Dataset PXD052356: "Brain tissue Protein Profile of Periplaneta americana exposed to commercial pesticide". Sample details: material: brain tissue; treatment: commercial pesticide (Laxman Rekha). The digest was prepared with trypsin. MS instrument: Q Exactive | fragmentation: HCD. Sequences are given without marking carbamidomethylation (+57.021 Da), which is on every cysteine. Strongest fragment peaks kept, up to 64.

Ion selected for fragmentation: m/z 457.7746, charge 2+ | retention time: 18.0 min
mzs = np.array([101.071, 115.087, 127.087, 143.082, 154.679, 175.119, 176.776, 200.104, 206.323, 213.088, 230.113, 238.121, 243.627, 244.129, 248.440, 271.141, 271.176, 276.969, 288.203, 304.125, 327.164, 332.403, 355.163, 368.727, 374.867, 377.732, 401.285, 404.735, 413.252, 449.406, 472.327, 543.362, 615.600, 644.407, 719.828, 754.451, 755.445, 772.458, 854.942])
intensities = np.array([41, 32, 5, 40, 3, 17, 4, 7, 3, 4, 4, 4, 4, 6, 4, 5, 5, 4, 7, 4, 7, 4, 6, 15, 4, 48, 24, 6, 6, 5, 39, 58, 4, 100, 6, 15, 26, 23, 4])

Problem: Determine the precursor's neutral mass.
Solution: 913.535 Da = 2 × (m/z − 1.00728).

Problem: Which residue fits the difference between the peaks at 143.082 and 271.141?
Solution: That is a gap of 128.059, so it matches glutamine (Q) (residue mass 128.059).

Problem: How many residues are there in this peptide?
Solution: Residues: 9.

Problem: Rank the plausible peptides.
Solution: AAQTAAILR (0.99)

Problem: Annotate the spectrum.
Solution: immonium Q = 101.071, a2 = 115.087, b2 = 143.082, y1 = 175.119, internal-AQ = 200.104, internal-QT = 230.113, internal-TAA = 244.129, b3 = 271.141, y2-NH3 = 271.176, y2 = 288.203, b4-NH3 = 355.163, y7-H2O++ = 377.732, y3 = 401.285, y8-H2O++ = 413.252, y4 = 472.327, y5 = 543.362, y6 = 644.407, y7-H2O = 754.451, y7-NH3 = 755.445, y7 = 772.458